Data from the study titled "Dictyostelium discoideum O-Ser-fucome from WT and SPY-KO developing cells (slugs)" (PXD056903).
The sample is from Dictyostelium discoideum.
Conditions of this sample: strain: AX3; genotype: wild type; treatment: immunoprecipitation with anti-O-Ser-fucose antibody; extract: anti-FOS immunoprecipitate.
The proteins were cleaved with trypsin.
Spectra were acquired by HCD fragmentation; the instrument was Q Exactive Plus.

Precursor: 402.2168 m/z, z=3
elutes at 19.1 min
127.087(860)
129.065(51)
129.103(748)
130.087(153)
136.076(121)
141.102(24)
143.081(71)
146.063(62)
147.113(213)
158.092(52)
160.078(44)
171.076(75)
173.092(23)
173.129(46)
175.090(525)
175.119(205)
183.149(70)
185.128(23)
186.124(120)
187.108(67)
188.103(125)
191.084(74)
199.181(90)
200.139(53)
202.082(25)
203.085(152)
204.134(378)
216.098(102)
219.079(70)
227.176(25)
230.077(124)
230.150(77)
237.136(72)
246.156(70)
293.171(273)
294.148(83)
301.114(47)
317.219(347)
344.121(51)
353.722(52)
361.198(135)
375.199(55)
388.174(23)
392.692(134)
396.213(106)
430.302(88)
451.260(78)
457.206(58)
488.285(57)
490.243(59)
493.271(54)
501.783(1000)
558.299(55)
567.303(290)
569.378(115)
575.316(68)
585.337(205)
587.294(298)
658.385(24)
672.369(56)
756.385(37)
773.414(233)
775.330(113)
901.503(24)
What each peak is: y1 at 147.11, y2 at 204.13, y3 at 317.22, y4 at 430.30, y6 at 658.39, y7 at 773.41, y8 at 901.50, y8(2+) at 451.26, y9(2+) at 501.78, y10(2+) at 567.30, b2 at 203.09, b7(2+) at 388.17, y1-H2O at 129.10, y1-NH3 at 130.09, y2-H2O at 186.12, y2-NH3 at 187.11, y7-NH3 at 756.39, y9-NH3(2+) at 493.27, y10-H2O(2+) at 558.30, a2 at 175.09, parent-H2O(3+) at 396.21, int. LL-CO at 199.18, int. DN-CO at 202.08, int. LL at 227.18, int. DN at 230.08, int. TK at 230.15, int. DNN at 344.12, int. DNNL at 457.21
Suggested sequence: AMTKDNNLLGK - 0.99
Mods: none
Calculated monoisotopic mass: 1203.6282 Da
Precursor error: +0.3 ppm
Share of listed intensity explained: 56%
Bond coverage: 9 of 10
Protein match: Heat shock cognate 70 kDa protein 1 (hspB, P36415)
Location: 446-456
Residues whose order the peaks leave open: none